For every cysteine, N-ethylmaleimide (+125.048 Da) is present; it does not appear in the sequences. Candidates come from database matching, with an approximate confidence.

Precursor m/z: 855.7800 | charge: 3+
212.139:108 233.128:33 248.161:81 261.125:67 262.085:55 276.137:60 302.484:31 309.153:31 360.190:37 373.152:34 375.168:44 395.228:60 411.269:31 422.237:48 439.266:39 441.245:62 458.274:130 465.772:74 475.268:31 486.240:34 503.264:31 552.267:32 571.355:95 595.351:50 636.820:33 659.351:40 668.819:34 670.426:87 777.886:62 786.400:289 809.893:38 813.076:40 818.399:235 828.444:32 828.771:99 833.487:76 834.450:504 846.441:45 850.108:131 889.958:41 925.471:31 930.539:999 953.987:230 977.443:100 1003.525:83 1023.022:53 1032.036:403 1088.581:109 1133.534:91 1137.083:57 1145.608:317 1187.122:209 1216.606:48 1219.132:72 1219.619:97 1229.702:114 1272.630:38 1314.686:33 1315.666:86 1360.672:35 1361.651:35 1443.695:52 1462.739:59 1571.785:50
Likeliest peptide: KM[Oxidation]NLGVGAYRDDNGKPYVLPSVR (confidence 0.99)
Monoisotopic mass: 2564.3169 Da | Error: +0.5 ppm | Bond coverage: 14 of 22 | Residues whose order the peaks leave open: Y9-D12, N13-K15, P20-R23
What each peak is:
212.139 108 b2-CH4SO+
233.128 33 int. PY-CO
248.161 81 none
261.125 67 int. PY
262.085 55 int. M[Oxidation]N
276.137 60 b2+
302.484 31 none
309.153 31 none
360.190 37 int. PYV
373.152 34 b3-NH3+
375.168 44 int. M[Oxidation]NL
395.228 60 none
411.269 31 none
422.237 48 none
439.266 39 b4-CH4SO+
441.245 62 y4-NH3+
458.274 130 y4+
465.772 74 y8++
475.268 31 a4+
486.240 34 b4-NH3+
503.264 31 b4+
552.267 32 none
571.355 95 y5+
595.351 50 b6-CH4SO+
636.820 33 none
659.351 40 b6+
668.819 34 b12++
670.426 87 y6+
777.886 62 none
786.400 289 none
809.893 38 b15-NH3++
813.076 40 y22+++
818.399 235 b15++
828.444 32 none
828.771 99 none
833.487 76 y7+
834.450 504 parent-CH4SO+++
846.441 45 none
850.108 131 parent-NH3+++
889.958 41 y15++
925.471 31 y16++
930.539 999 y8+
953.987 230 y17++
977.443 100 none
1003.525 83 y18++
1023.022 53 y19-H2O++
1032.036 403 y19++
1088.581 109 y20++
1133.534 91 none
1137.083 57 y21-NH3++
1145.608 317 y21++
1187.122 209 y22-CH4SO++
1216.606 48 none
1219.132 72 y22++
1219.619 97 none
1229.702 114 y11+
1272.630 38 b12-CH4SO+
1314.686 33 none
1315.666 86 none
1360.672 35 none
1361.651 35 none
1443.695 52 b14-CH4SO+
1462.739 59 none
1571.785 50 b15-CH4SO+

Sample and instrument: Biological source: Rattus norvegicus. Recorded for this sample: material: cardiac mitochondria; treatment: ex vivo ischemia-reperfusion; medium: hyperglycemic Krebs-Henseleit buffer. Protein digestion was performed with trypsin. What were the spectra measured on? Q Exactive HF.